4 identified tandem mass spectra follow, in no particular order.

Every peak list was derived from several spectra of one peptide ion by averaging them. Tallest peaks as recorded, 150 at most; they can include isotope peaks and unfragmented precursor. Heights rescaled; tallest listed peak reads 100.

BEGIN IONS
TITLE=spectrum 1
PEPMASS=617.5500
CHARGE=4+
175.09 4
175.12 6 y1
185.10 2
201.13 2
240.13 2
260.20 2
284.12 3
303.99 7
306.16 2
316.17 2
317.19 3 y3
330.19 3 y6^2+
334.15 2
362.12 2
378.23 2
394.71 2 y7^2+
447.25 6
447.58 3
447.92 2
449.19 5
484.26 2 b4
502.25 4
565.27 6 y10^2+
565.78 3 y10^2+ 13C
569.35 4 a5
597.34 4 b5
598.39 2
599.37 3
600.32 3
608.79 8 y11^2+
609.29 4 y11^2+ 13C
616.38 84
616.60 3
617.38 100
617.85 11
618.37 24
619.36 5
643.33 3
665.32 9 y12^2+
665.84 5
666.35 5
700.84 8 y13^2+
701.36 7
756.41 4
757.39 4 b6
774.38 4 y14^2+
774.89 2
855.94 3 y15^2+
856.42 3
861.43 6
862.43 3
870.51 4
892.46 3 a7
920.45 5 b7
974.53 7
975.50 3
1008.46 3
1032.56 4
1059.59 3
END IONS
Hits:
- NRVNIC(+57.02)YFALSPEDEARDAAR (0.99)
Chemical formula: C104H163N33O35S
Protein match: Penicillin-binding protein activator LpoA (lpoA, P45464)
Residues: 415-435
Order taken from the database: N1-N4, P12-D14, A16-D18

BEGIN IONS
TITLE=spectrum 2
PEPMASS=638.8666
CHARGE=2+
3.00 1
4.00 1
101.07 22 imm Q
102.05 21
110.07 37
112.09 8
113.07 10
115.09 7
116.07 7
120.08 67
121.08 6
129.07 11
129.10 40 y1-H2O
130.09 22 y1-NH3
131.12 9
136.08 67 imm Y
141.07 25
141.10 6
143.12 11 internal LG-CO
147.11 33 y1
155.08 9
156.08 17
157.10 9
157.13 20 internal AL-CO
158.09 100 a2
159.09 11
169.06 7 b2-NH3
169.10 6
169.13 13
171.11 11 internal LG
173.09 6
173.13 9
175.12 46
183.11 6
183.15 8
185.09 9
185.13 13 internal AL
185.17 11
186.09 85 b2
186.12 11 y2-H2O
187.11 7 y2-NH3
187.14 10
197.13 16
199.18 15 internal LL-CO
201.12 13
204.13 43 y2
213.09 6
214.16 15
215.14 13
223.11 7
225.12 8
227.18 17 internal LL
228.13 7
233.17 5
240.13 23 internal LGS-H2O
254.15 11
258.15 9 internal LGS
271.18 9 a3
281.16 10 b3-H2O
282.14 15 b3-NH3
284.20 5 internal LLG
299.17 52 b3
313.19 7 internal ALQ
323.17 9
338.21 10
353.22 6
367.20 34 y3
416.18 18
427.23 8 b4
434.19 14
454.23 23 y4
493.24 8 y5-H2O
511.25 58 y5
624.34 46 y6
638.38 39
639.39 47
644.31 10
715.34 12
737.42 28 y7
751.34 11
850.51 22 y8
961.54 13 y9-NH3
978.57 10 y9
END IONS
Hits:
- NALQLLLGSYGK (0.99)
Chemical formula: C58H97N15O17
Protein match: Cation efflux system protein CusC (cusC, P77211)
Residues: 240-251
Order taken from the database: N1-A2

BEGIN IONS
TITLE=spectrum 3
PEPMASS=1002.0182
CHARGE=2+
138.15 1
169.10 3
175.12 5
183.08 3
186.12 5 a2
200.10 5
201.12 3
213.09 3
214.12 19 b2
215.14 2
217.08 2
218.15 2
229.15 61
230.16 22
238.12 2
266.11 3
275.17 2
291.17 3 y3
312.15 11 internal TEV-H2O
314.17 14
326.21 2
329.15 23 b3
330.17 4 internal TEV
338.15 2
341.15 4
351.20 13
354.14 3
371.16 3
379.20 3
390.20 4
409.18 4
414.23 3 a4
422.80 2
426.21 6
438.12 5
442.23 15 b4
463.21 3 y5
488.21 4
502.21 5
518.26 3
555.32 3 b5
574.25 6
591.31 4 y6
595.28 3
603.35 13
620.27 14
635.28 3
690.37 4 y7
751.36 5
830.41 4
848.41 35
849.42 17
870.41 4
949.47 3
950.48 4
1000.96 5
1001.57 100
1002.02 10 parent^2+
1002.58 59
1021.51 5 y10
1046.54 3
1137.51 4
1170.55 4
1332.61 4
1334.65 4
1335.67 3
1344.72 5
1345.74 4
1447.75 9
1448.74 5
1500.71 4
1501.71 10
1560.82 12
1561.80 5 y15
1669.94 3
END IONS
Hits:
- NVDIILN(+0.98)AQTTEVKGDGSK (0.99)
Chemical formula: C84H143N23O33
Protein match: Alkyl hydroperoxide reductase subunit F (ahpF, P35340)
Residues: 405-423
Order taken from the database: N1-V2, L6-Q9, T10-E12, G15-D16, G17-K19

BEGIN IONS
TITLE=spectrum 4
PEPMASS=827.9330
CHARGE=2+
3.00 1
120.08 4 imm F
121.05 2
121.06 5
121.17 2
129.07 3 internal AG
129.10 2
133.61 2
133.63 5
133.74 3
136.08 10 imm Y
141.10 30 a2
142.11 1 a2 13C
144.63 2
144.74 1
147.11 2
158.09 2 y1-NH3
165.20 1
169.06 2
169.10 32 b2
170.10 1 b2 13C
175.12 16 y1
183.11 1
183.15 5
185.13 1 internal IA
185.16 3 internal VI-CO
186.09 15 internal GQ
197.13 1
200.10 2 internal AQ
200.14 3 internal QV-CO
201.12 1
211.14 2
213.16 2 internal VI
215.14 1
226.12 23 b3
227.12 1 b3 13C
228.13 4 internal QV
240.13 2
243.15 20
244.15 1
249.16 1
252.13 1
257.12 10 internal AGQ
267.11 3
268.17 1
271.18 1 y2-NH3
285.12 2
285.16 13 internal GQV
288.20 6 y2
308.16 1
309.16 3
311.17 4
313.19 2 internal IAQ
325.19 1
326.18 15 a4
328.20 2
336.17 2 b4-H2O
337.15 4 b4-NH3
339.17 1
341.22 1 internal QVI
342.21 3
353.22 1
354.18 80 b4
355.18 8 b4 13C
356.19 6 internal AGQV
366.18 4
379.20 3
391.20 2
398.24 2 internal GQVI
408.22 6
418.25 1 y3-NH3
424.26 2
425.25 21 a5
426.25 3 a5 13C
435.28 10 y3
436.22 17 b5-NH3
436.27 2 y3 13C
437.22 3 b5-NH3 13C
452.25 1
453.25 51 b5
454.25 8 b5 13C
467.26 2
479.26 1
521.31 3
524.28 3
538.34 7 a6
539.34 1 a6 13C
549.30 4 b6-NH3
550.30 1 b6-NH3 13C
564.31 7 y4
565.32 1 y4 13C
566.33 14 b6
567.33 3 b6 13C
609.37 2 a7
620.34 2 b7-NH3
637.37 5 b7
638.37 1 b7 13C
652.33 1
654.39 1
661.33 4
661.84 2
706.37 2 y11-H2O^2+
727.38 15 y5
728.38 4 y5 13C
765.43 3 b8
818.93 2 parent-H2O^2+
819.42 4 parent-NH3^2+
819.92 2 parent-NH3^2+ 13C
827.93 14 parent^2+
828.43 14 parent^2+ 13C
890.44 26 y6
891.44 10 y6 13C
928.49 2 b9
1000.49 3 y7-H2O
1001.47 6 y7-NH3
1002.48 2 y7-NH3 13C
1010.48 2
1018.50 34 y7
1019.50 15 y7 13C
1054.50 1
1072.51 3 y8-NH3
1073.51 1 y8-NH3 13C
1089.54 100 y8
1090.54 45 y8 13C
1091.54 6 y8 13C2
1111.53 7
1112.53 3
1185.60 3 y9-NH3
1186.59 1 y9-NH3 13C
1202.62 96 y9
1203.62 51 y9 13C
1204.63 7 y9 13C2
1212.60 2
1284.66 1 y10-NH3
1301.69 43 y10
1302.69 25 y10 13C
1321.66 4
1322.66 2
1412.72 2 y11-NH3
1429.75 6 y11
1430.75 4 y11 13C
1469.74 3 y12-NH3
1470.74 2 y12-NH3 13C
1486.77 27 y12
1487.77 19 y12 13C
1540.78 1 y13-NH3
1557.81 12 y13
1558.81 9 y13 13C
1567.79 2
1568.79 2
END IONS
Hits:
- PAGQVIAQYYEFLR (0.99)
Chemical formula: C78H115N19O21
Order taken from the database: none

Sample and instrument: Sampled organism(s): Escherichia coli. The technique used to fragment the peptides was HCD.